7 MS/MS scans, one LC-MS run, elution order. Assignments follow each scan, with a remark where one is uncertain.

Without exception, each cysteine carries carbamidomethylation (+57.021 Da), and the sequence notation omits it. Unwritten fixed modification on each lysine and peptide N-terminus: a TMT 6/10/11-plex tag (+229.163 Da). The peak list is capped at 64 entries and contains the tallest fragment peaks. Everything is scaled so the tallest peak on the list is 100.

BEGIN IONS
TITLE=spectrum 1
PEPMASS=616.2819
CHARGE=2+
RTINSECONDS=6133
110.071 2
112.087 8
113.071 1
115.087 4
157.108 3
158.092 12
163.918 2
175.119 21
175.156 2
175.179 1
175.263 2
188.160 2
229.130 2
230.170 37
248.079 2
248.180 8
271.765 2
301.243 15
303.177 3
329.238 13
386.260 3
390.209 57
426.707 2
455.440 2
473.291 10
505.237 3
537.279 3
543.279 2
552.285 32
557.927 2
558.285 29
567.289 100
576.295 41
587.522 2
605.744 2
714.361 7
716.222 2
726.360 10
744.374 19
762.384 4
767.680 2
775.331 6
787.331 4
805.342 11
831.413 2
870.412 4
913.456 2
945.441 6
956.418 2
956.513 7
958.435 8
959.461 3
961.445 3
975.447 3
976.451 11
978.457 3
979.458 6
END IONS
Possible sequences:
- VGSS(+79.97)SDSGAR	55%
- VGSSS(+79.97)DSGAR	45%
The site of the modification is ambiguous.
Species: Chlamydomonas reinhardtii
Fragment assignments (best match): parent-H3PO4 2+ at 567.289, y4 at 390.209, intact tag at 230.170, y1 at 175.119, b6-H3PO4 at 744.374, a1 at 301.243, b1 at 329.238, y1-NH3 at 158.092, y9-H3PO4 at 805.342, b3 at 473.291, imm R-NH3 at 112.087, y5 at 505.237, b9-H3PO4 at 959.461, y3 at 303.177, b2 at 386.260, y1-H2O at 157.108, y2-NH3 at 229.130

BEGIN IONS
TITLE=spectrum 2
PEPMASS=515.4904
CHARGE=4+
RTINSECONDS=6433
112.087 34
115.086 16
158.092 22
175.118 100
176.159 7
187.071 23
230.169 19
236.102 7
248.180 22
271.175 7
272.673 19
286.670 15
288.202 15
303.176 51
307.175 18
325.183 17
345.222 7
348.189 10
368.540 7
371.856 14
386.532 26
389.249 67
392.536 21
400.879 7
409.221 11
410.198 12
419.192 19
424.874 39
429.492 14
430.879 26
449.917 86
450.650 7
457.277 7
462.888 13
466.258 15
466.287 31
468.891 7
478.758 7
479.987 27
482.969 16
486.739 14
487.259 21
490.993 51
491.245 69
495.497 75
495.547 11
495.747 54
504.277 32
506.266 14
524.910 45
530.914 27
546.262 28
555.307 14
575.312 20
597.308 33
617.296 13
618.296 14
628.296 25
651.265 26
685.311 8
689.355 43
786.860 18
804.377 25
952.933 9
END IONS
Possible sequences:
- RGETSGRS(+79.97)DDNADTIR	60%
- RGET(+79.97)SGRSDDNADTIR	20%
- RGETS(+79.97)GRSDDNADTIR	15%
The site of the modification is ambiguous.
Fragment assignments (best match): y1 at 175.118, parent-H3PO4 4+ isotope at 491.245, y3 at 389.249, parent-H3PO4 4+ at 490.993, y6 at 689.355, imm R-NH3 at 112.087, y4 at 504.277, y7 at 804.377, y1-NH3 at 158.092, y5 at 575.312, intact tag at 230.169, b9 3+ at 419.192, b13-H3PO4 2+ at 786.860, b7 3+ at 325.183, b3 2+ at 286.670, y2 at 288.202, b3-NH3 at 555.307, b6 2+ at 409.221, b11 3+ at 495.547, b7-NH3 2+ at 478.758, y2-NH3 at 271.175

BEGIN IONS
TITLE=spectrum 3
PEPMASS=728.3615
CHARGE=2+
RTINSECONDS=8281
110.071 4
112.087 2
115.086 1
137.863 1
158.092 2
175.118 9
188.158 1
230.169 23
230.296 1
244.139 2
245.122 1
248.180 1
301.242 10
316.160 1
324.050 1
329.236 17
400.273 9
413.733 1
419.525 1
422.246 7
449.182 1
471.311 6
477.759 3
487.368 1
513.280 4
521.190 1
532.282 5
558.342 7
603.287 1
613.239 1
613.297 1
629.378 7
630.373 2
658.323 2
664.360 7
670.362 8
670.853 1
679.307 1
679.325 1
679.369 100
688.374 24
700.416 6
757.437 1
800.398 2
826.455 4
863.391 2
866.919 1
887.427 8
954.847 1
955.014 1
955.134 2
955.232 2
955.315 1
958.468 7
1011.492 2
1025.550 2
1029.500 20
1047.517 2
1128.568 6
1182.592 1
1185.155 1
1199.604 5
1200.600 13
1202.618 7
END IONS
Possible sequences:
- VAASAAGS(+79.97)QAASR	99%
Modified residues: phosphorylation on S8 | Monoisotopic mass: 1454.7082 Da | Precursor mass error: +0.2 ppm | Species: Chlamydomonas reinhardtii
Fragment assignments: parent-H3PO4 2+ at 679.369, intact tag at 230.169, y12-H3PO4 at 1029.500, b1 at 329.236, a1 at 301.242, b2 at 400.273, y1 at 175.118, y10-H3PO4 at 887.427, y11-H3PO4 at 958.468, b5 at 629.378, b4 at 558.342, b6 at 700.416, b3 at 471.311, y5 at 532.282, b8-H3PO4 at 826.455, imm R-NH3 at 112.087, y7-H3PO4 at 658.323, y9-H3PO4 at 800.398, b10-H3PO4 at 1025.550, y2-H2O at 244.139, y1-NH3 at 158.092, y2-NH3 at 245.122, b7 at 757.437, y3-NH3 at 316.160

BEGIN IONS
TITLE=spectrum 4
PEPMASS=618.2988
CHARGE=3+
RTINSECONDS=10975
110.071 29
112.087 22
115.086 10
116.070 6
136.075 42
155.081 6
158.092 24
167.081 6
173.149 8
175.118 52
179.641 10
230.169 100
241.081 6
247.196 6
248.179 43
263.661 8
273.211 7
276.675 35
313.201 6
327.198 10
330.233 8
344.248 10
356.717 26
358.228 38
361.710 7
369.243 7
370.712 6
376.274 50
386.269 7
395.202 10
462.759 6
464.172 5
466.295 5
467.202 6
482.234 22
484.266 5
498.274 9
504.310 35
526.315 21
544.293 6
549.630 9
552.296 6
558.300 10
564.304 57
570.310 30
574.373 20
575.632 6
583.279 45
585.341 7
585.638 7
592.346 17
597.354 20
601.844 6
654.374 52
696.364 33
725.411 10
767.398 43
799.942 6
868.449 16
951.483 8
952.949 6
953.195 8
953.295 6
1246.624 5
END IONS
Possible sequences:
- RPS(+79.97)TSM(+15.99)TALTSGYR	95%
Modified residues: phosphorylation on S3 and oxidation on M6 | Monoisotopic mass: 1851.8753 Da | Precursor mass error: -0.4 ppm | Species: Chlamydomonas reinhardtii
Fragment assignments: intact tag at 230.169, y1 at 175.118, y5 at 583.279, y7 at 767.398, imm Y at 136.075, b3-H3PO4 2+ at 276.675, y6 at 696.364, y1-NH3 at 158.092, y4 at 482.234, imm R-NH3 at 112.087, y8 at 868.449, b4-H3PO4 2+ at 327.198, y3 at 395.202, y9-CH4SO at 951.483, parent-H3PO4 3+ at 585.638, b1 at 386.269, b5-H3PO4 2+ at 370.712, b2-NH3 at 466.295

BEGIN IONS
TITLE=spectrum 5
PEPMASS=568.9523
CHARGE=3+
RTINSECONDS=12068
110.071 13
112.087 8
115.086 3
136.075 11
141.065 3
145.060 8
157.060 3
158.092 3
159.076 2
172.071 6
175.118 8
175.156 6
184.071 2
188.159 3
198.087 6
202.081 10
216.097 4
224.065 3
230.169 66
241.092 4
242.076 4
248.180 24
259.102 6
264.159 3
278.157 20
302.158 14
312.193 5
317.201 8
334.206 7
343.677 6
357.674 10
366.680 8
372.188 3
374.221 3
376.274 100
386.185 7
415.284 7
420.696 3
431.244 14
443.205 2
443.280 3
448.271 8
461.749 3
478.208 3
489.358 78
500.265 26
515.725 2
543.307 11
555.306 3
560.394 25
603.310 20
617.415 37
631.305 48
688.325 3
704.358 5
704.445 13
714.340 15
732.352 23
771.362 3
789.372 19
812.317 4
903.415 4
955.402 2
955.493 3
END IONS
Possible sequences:
- SGGS(+79.97)MTGNSGALK	98%
Modified residues: phosphorylation on S4 | Monoisotopic mass: 1703.8319 Da | Precursor mass error: +1.8 ppm | Species: Chlamydomonas reinhardtii
Fragment assignments: y1 at 376.274, y2 at 489.358, intact tag at 230.169, b5-H3PO4 at 631.305, y4 at 617.415, b4-H3PO4 at 500.265, y3 at 560.394, b6-H3PO4 at 732.352, b7-H3PO4 at 789.372, b3 at 431.244, y5 at 704.445, internal NS at 202.081, internal SG at 145.060, b1 at 317.201, internal GN at 172.071, internal SGA-H2O at 198.087, internal GNS at 259.102, internal GNS-H2O at 241.092, internal SGA at 216.097, b8-H3PO4 at 903.415, b6-H2O at 812.317, b2 at 374.221, internal TG-H2O at 141.065, internal NS-H2O at 184.071, internal TG at 159.076

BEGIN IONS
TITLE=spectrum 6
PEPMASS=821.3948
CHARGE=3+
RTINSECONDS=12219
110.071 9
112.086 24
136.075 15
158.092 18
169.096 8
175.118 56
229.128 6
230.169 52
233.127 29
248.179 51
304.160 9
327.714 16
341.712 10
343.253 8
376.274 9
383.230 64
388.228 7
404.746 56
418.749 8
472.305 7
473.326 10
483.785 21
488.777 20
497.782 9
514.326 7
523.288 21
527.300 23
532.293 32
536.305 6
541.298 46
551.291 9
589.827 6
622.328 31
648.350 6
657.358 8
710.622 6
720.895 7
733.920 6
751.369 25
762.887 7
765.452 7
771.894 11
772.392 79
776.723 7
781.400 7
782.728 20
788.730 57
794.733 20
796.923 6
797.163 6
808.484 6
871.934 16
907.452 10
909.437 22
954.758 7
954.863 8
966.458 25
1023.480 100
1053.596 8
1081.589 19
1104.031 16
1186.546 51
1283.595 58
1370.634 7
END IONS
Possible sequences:
- QRPAT(+79.97)AGTSPYGGSAEAYAAAR	98%
Modified residues: phosphorylation on T5 | Monoisotopic mass: 2461.1590 Da | Precursor mass error: +1.4 ppm | Species: Chlamydomonas reinhardtii
Fragment assignments: y11 at 1023.480, b5-H3PO4 2+ at 383.230, y13 at 1283.595, parent-H3PO4 3+ at 788.730, y1 at 175.118, intact tag at 230.169, y12 at 1186.546, b9-H3PO4 2+ at 541.298, y6 at 622.328, y10 at 966.458, y7 at 751.369, imm R-NH3 at 112.086, y9 at 909.437, b9-H3PO4 at 1081.589, y1-NH3 at 158.092, b16-H3PO4 2+ at 871.934, imm Y at 136.075, b14-H3PO4 2+ at 771.894, b17-H3PO4 2+ at 907.452, b4 2+ at 341.712, y5 at 551.291, b8-H3PO4 2+ at 497.782, internal PA at 169.096, b6-H3PO4 2+ at 418.749, y14 at 1370.634, b2 at 514.326, b5-H3PO4 at 765.452, y4 at 388.228, b10-H3PO4 2+ at 589.827, y2-NH3 at 229.128

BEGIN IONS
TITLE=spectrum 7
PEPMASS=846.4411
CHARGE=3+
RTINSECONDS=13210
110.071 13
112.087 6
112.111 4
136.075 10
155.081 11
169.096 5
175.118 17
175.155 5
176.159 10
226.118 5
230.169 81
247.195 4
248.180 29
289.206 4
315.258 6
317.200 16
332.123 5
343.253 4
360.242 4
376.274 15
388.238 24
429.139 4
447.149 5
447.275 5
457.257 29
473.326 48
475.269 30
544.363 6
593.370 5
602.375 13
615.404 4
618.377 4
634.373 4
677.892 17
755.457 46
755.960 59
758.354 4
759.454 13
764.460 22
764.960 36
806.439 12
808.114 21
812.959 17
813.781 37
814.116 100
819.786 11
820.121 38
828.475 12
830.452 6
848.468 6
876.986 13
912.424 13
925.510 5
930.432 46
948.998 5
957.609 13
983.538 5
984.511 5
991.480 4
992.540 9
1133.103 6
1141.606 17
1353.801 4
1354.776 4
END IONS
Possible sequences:
- SASPGGEDPLNKS(+79.97)GSAAPK	85%
- something else	15%
Modified residues: phosphorylation on S13 | Monoisotopic mass: 2536.3143 Da | Precursor mass error: -5.0 ppm | Species: Chlamydomonas reinhardtii
Fragment assignments: parent-H3PO4 3+ isotope at 814.116, intact tag at 230.169, y11-H3PO4 2+ isotope at 755.960, y2 at 473.326, b8 at 930.432, y11-H3PO4 2+ at 755.457, parent-H3PO4 3+ at 813.781, b3 at 475.269, b3-H2O at 457.257, b2 at 388.238, b1 at 317.200, y1 at 376.274, b8-H2O at 912.424, y6 at 759.454, b12 2+ at 806.439, y7-H3PO4 at 828.475, y3 at 544.363, a3 at 447.275, y8-H3PO4 2+ at 593.370, y4 at 615.404, a2 at 360.242, a1 at 289.206

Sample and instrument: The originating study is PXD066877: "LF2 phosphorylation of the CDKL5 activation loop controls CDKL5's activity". Sample: Chlamydomonas reinhardtii. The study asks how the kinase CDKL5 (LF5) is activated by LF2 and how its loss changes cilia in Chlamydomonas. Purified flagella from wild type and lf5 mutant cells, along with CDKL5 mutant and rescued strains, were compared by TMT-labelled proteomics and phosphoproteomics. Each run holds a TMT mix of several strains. The sample: method: TMT 6-plex, Q Exactive Plus. enzyme=trypsin. The technique used to fragment the peptides was HCD.